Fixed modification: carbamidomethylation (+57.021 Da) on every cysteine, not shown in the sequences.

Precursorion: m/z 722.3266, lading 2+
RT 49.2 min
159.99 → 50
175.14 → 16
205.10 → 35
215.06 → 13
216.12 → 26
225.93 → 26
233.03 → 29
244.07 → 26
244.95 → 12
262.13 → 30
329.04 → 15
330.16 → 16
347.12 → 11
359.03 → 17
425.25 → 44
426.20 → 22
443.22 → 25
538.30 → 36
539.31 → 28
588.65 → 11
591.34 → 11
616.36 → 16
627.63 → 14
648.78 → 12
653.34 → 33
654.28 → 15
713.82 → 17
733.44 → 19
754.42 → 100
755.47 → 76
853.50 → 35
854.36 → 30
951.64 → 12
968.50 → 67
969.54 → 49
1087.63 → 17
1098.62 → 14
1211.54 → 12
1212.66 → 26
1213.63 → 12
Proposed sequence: MTNEDVTDLYSR
Est. probability: 0.99
Modified residues: none | Formula: C59H94N16O24S | Monoisotopic mass: 1442.6348 Da | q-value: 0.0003 | Precursor neutral mass: 1442.639 Da
Fragment annotation:
ion	m/z
y1	175.14
a2	205.10
b2-H2O	215.06
b2-NH3	216.12
b2	233.03
y2-H2O	244.07
y2	262.13
b3-H2O	329.04
b3-NH3	330.16
b3	347.12
y3	425.25
y4	538.30
b5	591.34
y5	653.34
y5 M+1	654.28
y6	754.42
y7	853.50
y8	968.50
y8 M+1	969.54
y10	1211.54

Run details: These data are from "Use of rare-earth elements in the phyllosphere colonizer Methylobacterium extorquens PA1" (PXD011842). Species of origin: Methylorubrum extorquens PA1. The study examines how rare-earth elements such as La3+ regulate methanol dehydrogenases and other proteins in the phyllosphere bacterium Methylobacterium extorquens PA1. Proteomes of bacteria recovered from Arabidopsis thaliana leaves (in planta) were compared with those of bacteria grown on plates, and La3+-regulated proteins were identified in defined media. The sample: strain: PA1; material: bacterial cells. Proteins were proteolysed with trypsin. For these measurements the instrument was Orbitrap Fusion and fragmentation was done by HCD. Fragments were measured at unit resolution, so match them within 0.5 m/z.